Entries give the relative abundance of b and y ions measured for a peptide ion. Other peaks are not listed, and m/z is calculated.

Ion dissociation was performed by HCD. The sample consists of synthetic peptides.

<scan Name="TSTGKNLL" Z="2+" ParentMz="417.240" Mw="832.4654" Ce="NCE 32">
<mz_array>132.102 189.087 245.186 323.200 359.229 475.251 487.324 544.345 589.294 645.393 702.378 732.425</mz_array>
<intensity_array>75 100 12 6 8 8 27 62 40 62 15 23</intensity_array>
<ion>"y1" "b2" "y2" "y6++" "y3" "b5" "y4" "y5" "b6" "y6" "b7" "y7"</ion>
</scan>

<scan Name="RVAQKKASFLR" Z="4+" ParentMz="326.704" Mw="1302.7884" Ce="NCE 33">
<mz_array>175.119 218.139 256.177 288.203 327.214 350.214 356.235 361.221 383.236 391.753 425.269 435.271 455.272 522.303 583.367 593.341 721.436 849.531</mz_array>
<intensity_array>64 2 63 100 39 2 4 2 3 4 2 30 17 21 12 33 18 1</intensity_array>
<ion>"y1" "y3++" "b2" "y2" "b3" "y9+++" "b6++" "y6++" "y10+++" "b7++" "y7++" "y3" "b4" "y4" "b5" "y5" "y6" "y7"</ion>
</scan>

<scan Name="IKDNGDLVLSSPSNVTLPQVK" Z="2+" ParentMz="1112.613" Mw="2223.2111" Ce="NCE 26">
<mz_array>357.213 471.293 584.377 643.305 685.424 756.389 855.457 968.541 1039.560 1055.573 1082.620 1142.605 1169.652 1256.684 1369.769 1468.837 1539.801 1581.921 1753.969</mz_array>
<intensity_array>4 100 8 15 12 12 35 23 4 12 31 15 23 38 35 12 8 8 23</intensity_array>
<ion>"b3" "y4" "y5" "b6" "y6" "b7" "b8" "b9" "b20++" "b10" "y10" "b11" "y11" "y12" "y13" "y14" "b15" "y15" "y17"</ion>
</scan>

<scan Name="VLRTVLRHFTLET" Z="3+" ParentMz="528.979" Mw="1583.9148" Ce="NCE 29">
<mz_array>120.066 249.108 362.192 369.261 419.785 488.314 561.848 612.372 668.914 733.436</mz_array>
<intensity_array>78 8 2 2 4 16 14 65 80 100</intensity_array>
<ion>"y1" "y2" "y3" "b3" "b7++" "b8++" "b9++" "b10++" "b11++" "b12++"</ion>
</scan>

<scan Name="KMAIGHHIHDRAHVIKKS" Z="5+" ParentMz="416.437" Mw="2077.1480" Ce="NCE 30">
<mz_array>106.050 234.145 251.146 287.700 313.535 319.676 331.180 362.240 388.205 397.563 435.258 444.264 469.798 480.944 501.285 502.262 526.631 527.312 545.638 574.392 583.332 595.841 607.011 638.344 684.359 720.913 752.889</mz_array>
<intensity_array>17 55 14 28 7 7 10 45 14 10 28 7 7 79 10 48 21 21 100 7 65 28 72 21 7 21 7</intensity_array>
<ion>"y1" "y2" "b5++" "y5++" "y8+++" "b6++" "b3" "y3" "b7++" "y10+++" "y11+++" "b4" "y8++" "y12+++" "b5" "b13+++" "y13+++" "y9++" "y14+++" "y5" "y15+++" "y10++" "y16+++" "b6" "b12++" "y12++" "b13++"</ion>
</scan>

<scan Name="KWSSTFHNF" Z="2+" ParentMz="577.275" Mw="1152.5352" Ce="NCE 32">
<mz_array>166.086 280.129 315.182 402.214 417.188 437.714 494.735 564.257 590.293 665.304 737.362 752.336 839.368 874.421 1025.448</mz_array>
<intensity_array>18 33 21 7 86 35 32 19 5 12 46 21 100 32 67</intensity_array>
<ion>"y1" "y2" "b2" "b3" "y3" "b7++" "b8++" "y4" "b5" "y5" "b6" "y6" "y7" "b7" "y8"</ion>
</scan>

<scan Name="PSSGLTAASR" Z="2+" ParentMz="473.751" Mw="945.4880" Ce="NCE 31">
<mz_array>175.119 185.092 262.151 272.124 329.146 333.188 404.225 442.230 505.273 543.277 618.357 675.378 685.352 762.410 849.442</mz_array>
<intensity_array>5 31 2 4 5 5 9 5 42 2 10 32 1 85 100</intensity_array>
<ion>"y1" "b2" "y2" "b3" "b4" "y3" "y4" "b5" "y5" "b6" "y6" "y7" "b8" "y8" "y9"</ion>
</scan>

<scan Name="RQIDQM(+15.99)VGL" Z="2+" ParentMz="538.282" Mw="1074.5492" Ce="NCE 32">
<mz_array>132.102 189.123 257.143 285.167 288.192 321.172 394.690 435.227 444.224 472.735 513.278 641.337 788.372 887.440 944.462</mz_array>
<intensity_array>21 41 3 5 9 29 67 3 1 4 35 87 100 27 16</intensity_array>
<ion>"y1" "y2" "b4++" "b2" "y3" "b5++" "b6++" "y4" "b7++" "b8++" "b4" "b5" "b6" "b7" "b8"</ion>
</scan>

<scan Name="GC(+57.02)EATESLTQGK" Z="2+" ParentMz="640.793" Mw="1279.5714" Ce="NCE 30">
<mz_array>147.113 204.134 218.059 332.193 347.102 418.139 433.241 519.187 546.325 633.357 762.399 863.447 934.484 1063.527</mz_array>
<intensity_array>3 27 100 20 39 16 37 7 15 50 53 97 80 80</intensity_array>
<ion>"y1" "y2" "b2" "y3" "b3" "b4" "y4" "b5" "y5" "y6" "y7" "y8" "y9" "y10"</ion>
</scan>

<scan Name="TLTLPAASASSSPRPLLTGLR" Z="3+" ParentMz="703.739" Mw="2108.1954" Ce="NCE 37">
<mz_array>175.119 215.139 316.187 511.827 555.343 598.859 642.375 677.894 721.410 756.928 769.493 792.447 826.467 832.473 840.973 897.515 948.039</mz_array>
<intensity_array>10 22 14 1 2 2 4 3 9 15 5 14 3 12 100 9 20</intensity_array>
<ion>"y1" "b2" "b3" "y9++" "y10++" "y11++" "y12++" "y13++" "y14++" "y15++" "y7" "y16++" "b9" "b17++" "y17++" "y18++" "y19++"</ion>
</scan>

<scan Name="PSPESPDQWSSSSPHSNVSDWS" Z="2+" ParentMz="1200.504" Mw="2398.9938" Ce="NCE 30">
<mz_array>185.092 282.145 292.129 411.187 494.188 498.219 710.299 794.332 803.842 838.358 847.358 904.380 931.390 951.898 953.914 995.414 997.430 1024.437 1028.443 1054.943 1108.462 1115.475 1198.501 1202.507 1289.539 1376.571 1562.651 1902.789</mz_array>
<intensity_array>42 5 16 50 8 63 33 14 20 28 11 16 26 9 21 12 13 20 100 53 68 22 12 20 25 39 17 13</intensity_array>
<ion>"b2" "b3" "y2" "b4" "y4" "b5" "b7" "y7" "b15++" "b8" "b16++" "b17++" "y8" "y17++" "b18++" "y18++" "b19++" "b9" "y9" "b20++" "y20++" "y10" "b11" "y11" "y12" "y13" "y14" "y17"</ion>
</scan>

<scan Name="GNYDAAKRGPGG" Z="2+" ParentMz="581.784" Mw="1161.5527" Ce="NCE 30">
<mz_array>172.072 230.114 287.135 335.135 357.206 414.720 443.236 450.162 496.251 553.273 571.331 642.368 713.405 828.432 933.454 991.496</mz_array>
<intensity_array>63 16 28 22 50 41 33 26 100 25 51 81 80 87 19 38</intensity_array>
<ion>"b2" "y3" "y4" "b3" "y8++" "y9++" "y5" "b4" "y10++" "y11++" "y6" "y7" "y8" "y9" "b9" "y10"</ion>
</scan>

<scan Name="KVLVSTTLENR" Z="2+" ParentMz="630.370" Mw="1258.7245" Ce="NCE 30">
<mz_array>175.119 228.171 289.162 341.255 418.204 440.323 527.355 531.289 628.403 632.336 729.451 733.384 820.416 842.535 919.484 971.577 1032.568 1131.637</mz_array>
<intensity_array>5 17 16 17 4 17 3 6 2 12 2 23 95 1 60 3 100 29</intensity_array>
<ion>"y1" "b2" "y2" "b3" "y3" "b4" "b5" "y4" "b6" "y5" "b7" "y6" "y7" "b8" "y8" "b9" "y9" "y10"</ion>
</scan>